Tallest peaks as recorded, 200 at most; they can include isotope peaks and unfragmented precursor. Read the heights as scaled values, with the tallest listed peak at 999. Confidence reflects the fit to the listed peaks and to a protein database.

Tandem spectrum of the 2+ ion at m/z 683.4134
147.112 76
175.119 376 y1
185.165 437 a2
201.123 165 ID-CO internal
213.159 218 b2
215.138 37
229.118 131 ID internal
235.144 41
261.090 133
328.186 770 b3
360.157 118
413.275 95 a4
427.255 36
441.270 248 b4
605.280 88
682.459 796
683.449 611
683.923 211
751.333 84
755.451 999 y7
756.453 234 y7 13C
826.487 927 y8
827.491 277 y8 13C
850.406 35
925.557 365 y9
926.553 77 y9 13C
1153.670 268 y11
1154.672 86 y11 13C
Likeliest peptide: VIDLVAPIGKGQR
Assignment confidence: 0.99
Precursor error: -1.3 ppm | Intensity explained: 71% | Backbone bonds with an ion: 6 of 12 | Order not fixed by the main ion series: V1-I2, P7-Q12

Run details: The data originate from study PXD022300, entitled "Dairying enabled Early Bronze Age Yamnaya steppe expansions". Sample details: organism: Homo sapiens; material: dental calculus (ancient). For digestion, trypsin was used. Instrument: Q Exactive HF.